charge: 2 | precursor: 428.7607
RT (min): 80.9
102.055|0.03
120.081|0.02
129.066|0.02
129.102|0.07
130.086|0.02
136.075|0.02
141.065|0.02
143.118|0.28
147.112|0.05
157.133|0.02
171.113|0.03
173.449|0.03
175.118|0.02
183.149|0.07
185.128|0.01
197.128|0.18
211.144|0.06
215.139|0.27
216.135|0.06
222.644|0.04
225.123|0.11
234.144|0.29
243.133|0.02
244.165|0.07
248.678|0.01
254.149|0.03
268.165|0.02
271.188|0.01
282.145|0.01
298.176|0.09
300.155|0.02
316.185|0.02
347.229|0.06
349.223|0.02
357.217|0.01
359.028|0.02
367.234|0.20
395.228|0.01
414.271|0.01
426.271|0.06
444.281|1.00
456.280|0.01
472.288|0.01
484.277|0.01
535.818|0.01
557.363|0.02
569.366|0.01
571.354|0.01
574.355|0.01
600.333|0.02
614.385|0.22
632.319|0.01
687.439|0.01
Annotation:
ion	m/z
a1	102.055
y1-H2O	129.102
y1-NH3	130.086
internal-LG-CO	143.118
y1	147.112
internal-LG	171.113
internal-IP-CO	183.149
internal-IP	211.144
a2	215.139
y2-H2O	216.135
y4++	222.644
b2-H2O	225.123
y2	234.144
b2	243.133
internal-GIP	268.165
b3-H2O	282.145
internal-PLS	298.176
b3	300.155
y3	347.229
b4-H2O	395.228
y4-H2O	426.271
y4	444.281
y5	557.363
y6	614.385
Sequence: ELGIPLSK
Estimated probability: 0.99
PTMs: none
Monoisotopic mass: 855.5066 Da
Bond coverage: 6 of 7
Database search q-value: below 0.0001

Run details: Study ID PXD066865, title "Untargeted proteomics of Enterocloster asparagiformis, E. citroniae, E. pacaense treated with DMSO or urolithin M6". Sample details: material: cell lysate; treatment: vehicle (DMSO); time: 4 h. The peptides come from proteins digested with trypsin. The peptides were measured on Orbitrap Fusion.